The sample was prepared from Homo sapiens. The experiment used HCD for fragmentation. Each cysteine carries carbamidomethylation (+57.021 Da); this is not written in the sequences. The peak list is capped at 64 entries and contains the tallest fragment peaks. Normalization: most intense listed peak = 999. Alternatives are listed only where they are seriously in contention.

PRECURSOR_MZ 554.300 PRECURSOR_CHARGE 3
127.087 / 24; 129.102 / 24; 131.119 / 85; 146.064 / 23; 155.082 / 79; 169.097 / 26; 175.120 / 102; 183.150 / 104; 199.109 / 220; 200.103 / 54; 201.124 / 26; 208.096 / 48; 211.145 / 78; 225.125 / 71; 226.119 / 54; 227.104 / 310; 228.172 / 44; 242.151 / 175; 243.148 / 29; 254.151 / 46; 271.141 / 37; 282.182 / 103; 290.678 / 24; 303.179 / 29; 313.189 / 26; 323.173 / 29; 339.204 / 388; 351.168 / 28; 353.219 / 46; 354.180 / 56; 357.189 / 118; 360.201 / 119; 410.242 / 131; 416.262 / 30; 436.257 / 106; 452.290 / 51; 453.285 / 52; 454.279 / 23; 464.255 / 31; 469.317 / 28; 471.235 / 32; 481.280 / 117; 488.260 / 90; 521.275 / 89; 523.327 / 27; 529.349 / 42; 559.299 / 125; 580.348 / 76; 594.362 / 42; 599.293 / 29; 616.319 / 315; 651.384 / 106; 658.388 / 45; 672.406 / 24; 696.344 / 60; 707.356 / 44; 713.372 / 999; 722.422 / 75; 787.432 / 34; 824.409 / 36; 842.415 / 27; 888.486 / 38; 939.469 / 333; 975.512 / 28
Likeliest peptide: LQPLQAAPEPGAQGQR
Confidence in the match: firm
Close rivals: -
Calculated monoisotopic mass: 1659.8693 Da; Intensity explained: 79%; Cleavages seen: 14 of 15
Peak labels: 127.087 -> internal PG-CO, 155.082 -> internal PG, 169.097 -> internal AP, 175.120 -> y1, 183.150 -> internal PL-CO, 199.109 -> internal PE-CO, 200.103 -> internal QA, 211.145 -> internal PL, 225.125 -> b2-NH3, 226.119 -> internal QP, 227.104 -> internal PE, 242.151 -> b2, 271.141 -> internal QAA, 303.179 -> y2, 313.189 -> internal LQA, 339.204 -> b3, 354.180 -> internal PGAQ, 357.189 -> y7++, 360.201 -> y3, 410.242 -> internal PLQA, 452.290 -> b4, 471.235 -> y4-NH3, 481.280 -> internal PLQAA, 488.260 -> y4, 559.299 -> y5, 580.348 -> b5, 599.293 -> y6-NH3, 616.319 -> y6, 651.384 -> b6, 696.344 -> y7-NH3, 713.372 -> y7, 722.422 -> b7, 824.409 -> y8-H2O, 842.415 -> y8, 939.469 -> y9